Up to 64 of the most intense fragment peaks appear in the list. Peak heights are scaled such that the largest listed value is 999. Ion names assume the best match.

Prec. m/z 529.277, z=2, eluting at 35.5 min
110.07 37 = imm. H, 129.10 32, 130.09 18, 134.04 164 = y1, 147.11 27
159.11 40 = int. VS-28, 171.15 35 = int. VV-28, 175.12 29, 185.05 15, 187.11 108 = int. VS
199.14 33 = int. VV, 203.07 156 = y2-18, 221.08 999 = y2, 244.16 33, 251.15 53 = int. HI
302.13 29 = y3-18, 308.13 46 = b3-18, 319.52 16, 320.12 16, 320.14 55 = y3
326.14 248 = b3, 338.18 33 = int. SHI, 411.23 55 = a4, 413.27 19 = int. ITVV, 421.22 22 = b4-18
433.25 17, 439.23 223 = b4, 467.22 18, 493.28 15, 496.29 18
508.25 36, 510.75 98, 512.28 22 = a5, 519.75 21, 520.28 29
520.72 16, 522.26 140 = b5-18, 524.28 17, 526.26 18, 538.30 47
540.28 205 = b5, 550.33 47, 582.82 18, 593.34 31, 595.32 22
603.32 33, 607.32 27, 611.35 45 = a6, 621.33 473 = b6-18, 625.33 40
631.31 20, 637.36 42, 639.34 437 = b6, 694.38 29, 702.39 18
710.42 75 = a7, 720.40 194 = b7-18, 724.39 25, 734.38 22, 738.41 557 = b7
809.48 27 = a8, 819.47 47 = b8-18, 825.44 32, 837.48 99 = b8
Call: TSHITVVVSD
Estimated probability: 0.99
PTMs: none | Elemental formula: C45H76N12O17 | Backbone bonds with an ion: 7 of 9 | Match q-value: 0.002 | Measured neutral mass: 1056.539 Da | Order not fixed by the main ion series: T1-H3

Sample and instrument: For digestion, trypsin was used. Spectra were acquired by HCD fragmentation; the instrument was Orbitrap Fusion Lumos.